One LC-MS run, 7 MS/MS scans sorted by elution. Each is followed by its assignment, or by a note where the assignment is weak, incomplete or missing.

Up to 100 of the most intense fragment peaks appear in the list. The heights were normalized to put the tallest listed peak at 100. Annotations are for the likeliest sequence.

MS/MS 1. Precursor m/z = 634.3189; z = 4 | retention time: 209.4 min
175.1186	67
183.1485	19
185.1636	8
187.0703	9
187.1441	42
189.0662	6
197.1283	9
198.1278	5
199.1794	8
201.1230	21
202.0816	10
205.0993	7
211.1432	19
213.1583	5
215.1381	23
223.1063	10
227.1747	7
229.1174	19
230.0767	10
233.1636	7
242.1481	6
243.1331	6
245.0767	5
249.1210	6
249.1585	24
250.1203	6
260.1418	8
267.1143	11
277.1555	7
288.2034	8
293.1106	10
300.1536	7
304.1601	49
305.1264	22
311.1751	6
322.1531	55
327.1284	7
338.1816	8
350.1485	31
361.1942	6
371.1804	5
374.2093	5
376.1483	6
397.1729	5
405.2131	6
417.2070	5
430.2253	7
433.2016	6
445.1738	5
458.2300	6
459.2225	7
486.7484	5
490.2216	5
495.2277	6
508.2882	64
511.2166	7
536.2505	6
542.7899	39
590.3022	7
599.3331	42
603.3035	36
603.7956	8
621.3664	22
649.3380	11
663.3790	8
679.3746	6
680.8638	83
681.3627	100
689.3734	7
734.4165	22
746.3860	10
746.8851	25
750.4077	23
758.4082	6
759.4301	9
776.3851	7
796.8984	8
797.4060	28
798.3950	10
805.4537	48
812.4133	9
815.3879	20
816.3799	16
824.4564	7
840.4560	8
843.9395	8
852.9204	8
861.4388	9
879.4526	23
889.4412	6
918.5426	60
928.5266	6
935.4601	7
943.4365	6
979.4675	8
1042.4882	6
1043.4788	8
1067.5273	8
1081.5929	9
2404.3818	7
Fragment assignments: 175.12 is y_1+, 304.16 is y_2+, 433.20 is y_3+, 490.22 is y_4+, 603.30 is y_5+, 815.39 is y_7+, 542.79 is y_9++, 599.33 is y_10++, 680.86 is y_11++, 746.39 is y_12++, 796.90 is y_13++, 861.44 is y_14++, 260.14 is b_2+, 536.25 is b_4+, 649.34 is b_5+, 812.41 is b_6+, 1042.49 is b_8+, 1067.53 is y_9-NH3+, 852.92 is y_14-NH3++, 371.18 is b_3-H2O+, 361.19 is a_3+, 300.15 is IGE internal, 405.21 is KEF internal, 681.36 is y_11++ isotope, 746.89 is y_12++ isotope, 797.41 is y_13++ isotope
Peptide call: MKEFIYETMYILRPDIGEER with an M+1 precursor, 99%
Formula: C114H177N27O34S2; Theoretical neutral mass: 2532.2393 Da; Intensity explained: 39%; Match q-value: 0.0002; Residues whose order the peaks leave open: M1-K2, E3-F4, L12-R13, P14-D15

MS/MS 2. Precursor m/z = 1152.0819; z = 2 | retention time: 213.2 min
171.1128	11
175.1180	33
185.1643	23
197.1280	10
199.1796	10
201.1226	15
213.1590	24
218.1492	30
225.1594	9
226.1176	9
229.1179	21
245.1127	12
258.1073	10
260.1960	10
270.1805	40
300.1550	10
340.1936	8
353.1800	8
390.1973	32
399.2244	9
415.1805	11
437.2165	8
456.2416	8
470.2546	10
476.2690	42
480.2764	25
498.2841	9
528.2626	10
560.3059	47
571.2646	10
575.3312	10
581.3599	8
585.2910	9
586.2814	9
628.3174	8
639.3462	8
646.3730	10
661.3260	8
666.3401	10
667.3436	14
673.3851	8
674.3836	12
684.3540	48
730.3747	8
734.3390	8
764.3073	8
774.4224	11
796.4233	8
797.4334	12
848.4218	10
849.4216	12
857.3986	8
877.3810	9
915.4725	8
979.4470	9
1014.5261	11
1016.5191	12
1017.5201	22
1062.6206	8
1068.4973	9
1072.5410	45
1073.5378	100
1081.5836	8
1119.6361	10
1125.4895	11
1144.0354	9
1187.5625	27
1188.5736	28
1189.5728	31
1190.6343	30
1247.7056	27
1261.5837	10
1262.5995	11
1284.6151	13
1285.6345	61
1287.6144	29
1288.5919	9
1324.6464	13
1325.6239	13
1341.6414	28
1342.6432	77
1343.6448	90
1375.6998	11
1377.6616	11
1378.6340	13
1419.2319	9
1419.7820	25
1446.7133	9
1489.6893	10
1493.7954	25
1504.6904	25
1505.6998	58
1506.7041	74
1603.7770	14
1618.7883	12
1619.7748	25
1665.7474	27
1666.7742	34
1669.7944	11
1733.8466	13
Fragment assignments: 218.15 is y_2+, 390.20 is y_4+, 560.31 is y_6+, 673.39 is y_7+, 1072.54 is y_11+, 1187.56 is y_12+, 1284.62 is y_13+, 1341.64 is y_14+, 1504.69 is y_15+, 270.18 is b_3+, 684.35 is b_7+, 797.43 is b_8+, 1017.52 is b_10+, 201.12 is y_2-NH3+, 528.26 is y_11-NH3++, 480.28 is b_5-H2O+, 666.34 is b_7-H2O+, 300.16 is LDA internal, 399.22 is GLLD internal, 415.18 is LDAD internal, 667.34 is b_7-H2O+ isotope, 674.38 is y_7+ isotope, 1073.54 is y_11+ isotope, 1188.57 is y_12+ isotope, 1189.57 is y_12+ 2nd isotope, 1342.64 is y_14+ isotope, 1343.64 is y_14+ 2nd isotope, 1505.70 is y_15+ isotope, 1506.70 is y_15+ 2nd isotope
Peptide call: VGLLDADIYGPN[Deamidated]GPNMLGLGDAK with an M+2 precursor, 75% / VGLLDADIYGPNGPN[Deamidated]MLGLGDAK with an M+2 precursor, 15%

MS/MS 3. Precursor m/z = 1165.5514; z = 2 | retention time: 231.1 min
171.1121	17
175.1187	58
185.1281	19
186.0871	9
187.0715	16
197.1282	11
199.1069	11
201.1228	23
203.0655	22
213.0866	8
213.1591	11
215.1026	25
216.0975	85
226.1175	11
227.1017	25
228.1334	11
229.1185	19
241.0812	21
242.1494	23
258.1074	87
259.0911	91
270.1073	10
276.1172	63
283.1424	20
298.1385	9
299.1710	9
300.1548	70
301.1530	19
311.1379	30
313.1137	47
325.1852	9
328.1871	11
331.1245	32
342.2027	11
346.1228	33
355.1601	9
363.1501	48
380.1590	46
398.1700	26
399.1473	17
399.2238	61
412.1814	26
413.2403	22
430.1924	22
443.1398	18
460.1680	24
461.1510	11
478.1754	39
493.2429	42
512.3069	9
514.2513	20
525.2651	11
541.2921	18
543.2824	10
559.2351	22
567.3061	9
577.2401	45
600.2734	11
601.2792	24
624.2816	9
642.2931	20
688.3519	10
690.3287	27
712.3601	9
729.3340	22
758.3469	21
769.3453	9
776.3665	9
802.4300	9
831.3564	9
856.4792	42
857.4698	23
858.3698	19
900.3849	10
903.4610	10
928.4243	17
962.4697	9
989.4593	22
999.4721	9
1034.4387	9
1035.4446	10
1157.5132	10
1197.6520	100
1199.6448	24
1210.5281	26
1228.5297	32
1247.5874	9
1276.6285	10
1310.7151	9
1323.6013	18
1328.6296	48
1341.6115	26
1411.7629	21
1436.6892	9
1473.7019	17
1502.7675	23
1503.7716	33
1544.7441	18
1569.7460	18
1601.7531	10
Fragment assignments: 276.12 is y_2+, 363.15 is y_3+, 478.18 is y_4+, 577.24 is y_5+, 690.33 is y_6+, 1601.75 is y_16+, 311.14 is b_2+, 398.17 is b_3+, 642.29 is b_5+, 729.33 is b_6+, 858.37 is b_7+, 1228.53 is b_12+, 1341.61 is b_13+, 258.11 is y_2-H2O+, 259.09 is y_2-NH3+, 346.12 is y_3-NH3+, 460.17 is y_4-H2O+, 461.15 is y_4-NH3+, 559.24 is y_5-H2O+, 380.16 is b_3-H2O+, 493.24 is b_4-H2O+, 624.28 is b_5-H2O+, 1210.53 is b_12-H2O+, 1323.60 is b_13-H2O+, 1436.69 is b_14-H2O+, 283.14 is a_2+, 242.15 is GAL internal, 300.15 is IDA internal, 313.11 is DSQ-H2O internal, 328.19 is LVD internal, 331.12 is DSQ internal, 342.20 is LID internal, 399.22 is DALV internal, 413.24 is ALID internal, 430.19 is VDSQ internal
Peptide call: YFSIMSEGGQGALIDALVDSQE, 99%
Formula: C101H156N24O37S; Theoretical neutral mass: 2329.0784 Da; Precursor error: +4.2 ppm; Intensity explained: 49%; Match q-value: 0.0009; Peptide ends: one end was not made by the enzyme; Residues whose order the peaks leave open: Y1-F2, I4-M5, G8-A12, I14-A16, Q21-E22

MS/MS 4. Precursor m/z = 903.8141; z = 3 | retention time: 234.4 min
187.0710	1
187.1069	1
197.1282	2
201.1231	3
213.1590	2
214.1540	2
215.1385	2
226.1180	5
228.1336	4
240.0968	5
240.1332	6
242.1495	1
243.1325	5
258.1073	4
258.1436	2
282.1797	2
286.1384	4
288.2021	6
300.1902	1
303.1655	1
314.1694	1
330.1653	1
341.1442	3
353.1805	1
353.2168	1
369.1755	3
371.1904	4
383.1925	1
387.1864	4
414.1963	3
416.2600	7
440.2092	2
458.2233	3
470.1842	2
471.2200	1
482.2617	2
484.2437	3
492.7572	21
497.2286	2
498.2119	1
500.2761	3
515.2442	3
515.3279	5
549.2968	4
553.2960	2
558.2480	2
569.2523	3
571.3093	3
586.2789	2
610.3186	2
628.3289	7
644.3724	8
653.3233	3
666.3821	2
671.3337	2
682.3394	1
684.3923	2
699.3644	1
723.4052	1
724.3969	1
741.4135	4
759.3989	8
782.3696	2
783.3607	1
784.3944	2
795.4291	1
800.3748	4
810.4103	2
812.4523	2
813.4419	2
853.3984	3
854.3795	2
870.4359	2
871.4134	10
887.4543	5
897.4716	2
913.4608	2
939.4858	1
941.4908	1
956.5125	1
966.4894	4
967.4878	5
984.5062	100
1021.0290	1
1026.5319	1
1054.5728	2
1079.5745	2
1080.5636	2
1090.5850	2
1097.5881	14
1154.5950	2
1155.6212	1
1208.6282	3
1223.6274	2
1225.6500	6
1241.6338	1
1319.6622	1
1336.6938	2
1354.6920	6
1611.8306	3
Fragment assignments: 288.20 is y_2+, 416.26 is y_3+, 515.33 is y_4+, 644.37 is y_5+, 759.40 is y_6+, 887.45 is y_7+, 984.51 is y_8+, 492.76 is y_8++, 1097.59 is y_9+, 549.30 is y_9++, 1225.65 is y_10+, 187.07 is b_2+, 286.14 is b_3+, 414.20 is b_4+, 471.22 is b_5+, 558.25 is b_6+, 870.44 is y_7-NH3+, 966.49 is y_8-H2O+, 967.49 is y_8-NH3+, 484.24 is y_8-NH3++, 1079.57 is y_9-H2O+, 1080.56 is y_9-NH3+, 1208.63 is y_10-NH3+, 258.14 is a_3+, 897.47 is p-NH3+++, 187.11 is SV internal, 197.13 is LT-H2O internal, 214.15 is QL-CO internal, 215.14 is LT internal, 226.12 is PQ internal, 228.13 is VQ internal, 242.15 is QL internal, 314.17 is EAI internal, 341.14 is PQD internal, 387.19 is SVEA internal, 470.18 is PQDQ[Deamidated] internal, 569.25 is PQDQ[Deamidated]V internal
Peptide call: ADVQGSVEAILTALNQLPQDQ[Deamidated]VQLR with an M+2 precursor, 85%
Formula: C116H195N33O41; Theoretical neutral mass: 2706.4188 Da; Intensity explained: 62%; Residues whose order the peaks leave open: A1-D2, V7-N15, L24-R25

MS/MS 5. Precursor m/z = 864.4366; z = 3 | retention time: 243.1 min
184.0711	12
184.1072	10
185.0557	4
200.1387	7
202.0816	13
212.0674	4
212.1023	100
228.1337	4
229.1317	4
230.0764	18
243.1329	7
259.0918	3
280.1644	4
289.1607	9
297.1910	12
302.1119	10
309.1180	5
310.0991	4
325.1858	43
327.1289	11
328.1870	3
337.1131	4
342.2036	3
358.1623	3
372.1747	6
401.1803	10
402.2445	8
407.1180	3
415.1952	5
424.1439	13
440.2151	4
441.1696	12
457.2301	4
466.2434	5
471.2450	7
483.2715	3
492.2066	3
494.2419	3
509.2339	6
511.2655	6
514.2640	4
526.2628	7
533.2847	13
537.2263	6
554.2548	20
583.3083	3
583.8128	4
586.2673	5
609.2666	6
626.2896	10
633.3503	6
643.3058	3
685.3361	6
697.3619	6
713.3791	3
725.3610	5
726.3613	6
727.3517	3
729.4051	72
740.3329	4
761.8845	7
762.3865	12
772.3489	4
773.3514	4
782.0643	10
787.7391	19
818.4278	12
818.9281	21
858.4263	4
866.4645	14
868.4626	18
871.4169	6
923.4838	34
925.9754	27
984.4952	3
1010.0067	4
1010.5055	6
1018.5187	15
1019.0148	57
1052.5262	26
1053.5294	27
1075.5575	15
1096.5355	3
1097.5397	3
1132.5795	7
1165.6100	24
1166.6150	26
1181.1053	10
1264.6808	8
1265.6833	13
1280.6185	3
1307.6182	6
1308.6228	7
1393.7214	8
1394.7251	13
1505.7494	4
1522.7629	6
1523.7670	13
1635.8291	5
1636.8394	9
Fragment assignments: 289.16 is y_2+, 402.24 is y_3+, 533.28 is y_4+, 729.41 is y_6+, 866.46 is y_7+, 923.48 is y_8+, 1052.53 is y_9+, 1165.61 is y_10+, 583.31 is y_10++, 1264.68 is y_11+, 1393.72 is y_12+, 697.36 is y_12++, 1522.76 is y_13+, 761.88 is y_13++, 818.43 is y_14++, 1018.52 is y_17++, 230.08 is b_2+, 327.13 is b_3+, 441.17 is b_4+, 554.25 is b_5+, 740.33 is b_6+, 1505.75 is y_13-NH3+, 1010.01 is y_17-NH3++, 212.07 is b_2-H2O+, 309.12 is b_3-H2O+, 310.10 is b_3-NH3+, 424.14 is b_4-NH3+, 537.23 is b_5-NH3+, 202.08 is a_2+, 526.26 is a_5+, 325.19 is PNI internal, 328.19 is DVL internal, 342.20 is VLE internal, 358.16 is EEV internal, 372.17 is LEE internal, 401.18 is WDV internal, 415.20 is IWD internal, 440.22 is DPNI internal, 457.23 is DVLE internal, 471.25 is VLEE internal, 511.27 is PNIW internal, 514.26 is IWDV internal, 626.29 is PNIWD internal, 725.36 is PNIWDV internal, 583.81 is y_10++ isotope, 726.36 is PNIWDV internal isotope, 762.39 is y_13++ isotope, 818.93 is y_14++ isotope, 1010.51 is y_17-NH3++ isotope, 1019.01 is y_17++ isotope, 1053.53 is y_9+ isotope, 1166.62 is y_10+ isotope, 1265.68 is y_11+ isotope, 1394.73 is y_12+ isotope, 1523.77 is y_13+ isotope
Peptide call: NDPNIWDVLEEVIEGHPVMLNR with an M+2 precursor, 99%
Formula: C114H177N31O36S; Theoretical neutral mass: 2588.2693 Da; Intensity explained: 64%; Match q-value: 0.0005; Residues whose order the peaks leave open: N1-D2, D7-V8, P17-V18, N21-R22

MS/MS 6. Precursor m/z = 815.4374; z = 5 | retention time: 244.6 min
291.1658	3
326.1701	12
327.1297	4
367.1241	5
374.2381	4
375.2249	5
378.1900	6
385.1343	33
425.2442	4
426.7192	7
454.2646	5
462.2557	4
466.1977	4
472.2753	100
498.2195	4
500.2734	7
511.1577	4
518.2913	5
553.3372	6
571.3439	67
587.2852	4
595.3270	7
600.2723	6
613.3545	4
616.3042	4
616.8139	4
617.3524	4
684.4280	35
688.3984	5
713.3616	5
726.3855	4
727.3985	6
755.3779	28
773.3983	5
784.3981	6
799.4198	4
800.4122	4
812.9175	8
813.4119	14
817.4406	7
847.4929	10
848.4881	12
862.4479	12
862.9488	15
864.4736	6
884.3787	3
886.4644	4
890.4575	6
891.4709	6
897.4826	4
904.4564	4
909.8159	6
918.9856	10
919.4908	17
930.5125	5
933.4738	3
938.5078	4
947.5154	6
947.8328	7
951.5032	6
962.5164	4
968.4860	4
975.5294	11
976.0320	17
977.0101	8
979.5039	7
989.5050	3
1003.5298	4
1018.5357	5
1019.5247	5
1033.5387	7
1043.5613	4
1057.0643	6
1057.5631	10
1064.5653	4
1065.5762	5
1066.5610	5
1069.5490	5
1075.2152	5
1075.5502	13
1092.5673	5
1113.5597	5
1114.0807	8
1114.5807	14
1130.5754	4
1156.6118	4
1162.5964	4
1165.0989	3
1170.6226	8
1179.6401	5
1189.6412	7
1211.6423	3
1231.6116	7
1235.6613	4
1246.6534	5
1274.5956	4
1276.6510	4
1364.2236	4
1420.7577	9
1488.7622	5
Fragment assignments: 375.22 is y_3+, 472.28 is y_4+, 571.34 is y_5+, 684.43 is y_6+, 847.49 is y_7+, 962.52 is y_8+, 1019.52 is y_9+, 1231.61 is y_11+, 616.30 is y_11++, 979.50 is y_17++, 755.38 is b_7+, 378.19 is b_7++, 426.72 is b_8++, 951.50 is b_9+, 1064.57 is b_10+, 1211.64 is b_11+, 812.92 is b_14++, 862.45 is b_15++, 918.99 is b_16++, 975.53 is b_17++, 1057.06 is b_18++, 1114.08 is b_19++, 1170.62 is b_20++, 1075.22 is b_28+++, 454.26 is y_4-H2O+, 553.34 is y_5-H2O+, 1165.10 is y_20-H2O++, 933.47 is b_9-H2O+, 326.17 is LPD internal, 385.13 is PDGD internal, 500.27 is LKEE internal, 813.41 is b_14++ isotope, 862.95 is b_15++ isotope, 919.49 is b_16++ isotope, 976.03 is b_17++ isotope, 1057.56 is b_18++ isotope, 1065.58 is b_10+ isotope, 1075.55 is b_28+++ isotope, 1114.58 is b_19++ isotope
Peptide call: AAIRDNNPVLFFEHVLLYNLKEELPDGDYIVPLDK with an M+3 precursor, 98%
Formula: C189H289N45O55; Theoretical neutral mass: 4069.1201 Da; Intensity explained: 64%; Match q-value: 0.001; Residues whose order the peaks leave open: A1-N7, F12-H14, K21-L24, P25-D26, L33-K35

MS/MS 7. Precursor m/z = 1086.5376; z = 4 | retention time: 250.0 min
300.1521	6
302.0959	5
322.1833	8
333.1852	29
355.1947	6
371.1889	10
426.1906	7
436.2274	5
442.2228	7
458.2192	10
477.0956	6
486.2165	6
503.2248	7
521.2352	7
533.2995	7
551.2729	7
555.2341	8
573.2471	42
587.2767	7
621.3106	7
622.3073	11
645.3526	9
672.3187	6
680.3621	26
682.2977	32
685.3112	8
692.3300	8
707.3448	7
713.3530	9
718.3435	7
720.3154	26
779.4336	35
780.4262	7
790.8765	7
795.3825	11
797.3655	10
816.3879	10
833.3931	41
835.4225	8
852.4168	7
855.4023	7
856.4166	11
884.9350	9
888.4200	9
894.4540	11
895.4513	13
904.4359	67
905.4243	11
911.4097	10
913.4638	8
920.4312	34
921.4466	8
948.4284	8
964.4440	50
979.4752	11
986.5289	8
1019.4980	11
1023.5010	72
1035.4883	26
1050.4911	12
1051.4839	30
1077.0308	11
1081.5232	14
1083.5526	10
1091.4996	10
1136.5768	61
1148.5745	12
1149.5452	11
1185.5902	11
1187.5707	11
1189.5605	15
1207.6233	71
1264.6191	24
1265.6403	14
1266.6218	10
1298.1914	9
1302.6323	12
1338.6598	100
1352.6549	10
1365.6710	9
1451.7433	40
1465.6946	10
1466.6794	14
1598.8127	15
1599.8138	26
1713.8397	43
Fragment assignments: 333.19 is y_3+, 533.30 is y_5+, 680.36 is y_6+, 779.43 is y_7+, 894.45 is y_8+, 1023.50 is y_9+, 1077.03 is y_19++, 300.15 is b_3+, 1081.52 is p-H2O++++, 895.45 is y_8+ isotope
Peptide call: DAILELMKAVDDYIDTPEREVDKPFLMAVEDVFSITGR with an M+2 precursor, 60%

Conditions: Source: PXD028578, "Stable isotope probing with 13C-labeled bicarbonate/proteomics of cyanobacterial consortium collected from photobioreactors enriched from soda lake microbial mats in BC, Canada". Cell pellets lysed in SDT buffer with bead beating and heating; FASP tryptic digestion; nanoLC on 50 cm PepMap C18 column, 260 min gradient, Q Exactive Plus Orbitrap; 13C/12C of peptides by Calis-p. Conditions of this sample: organism: cyanobacterial consortium (Candidatus Phormidium alkaliphilum with heterotrophic bacteria); material: cell pellet; treatment: 13C-bicarbonate (2% 13C); setting: stirred photobioreactor, 16:8 h light:dark. Cleaved with trypsin. Acquired with HCD fragmentation.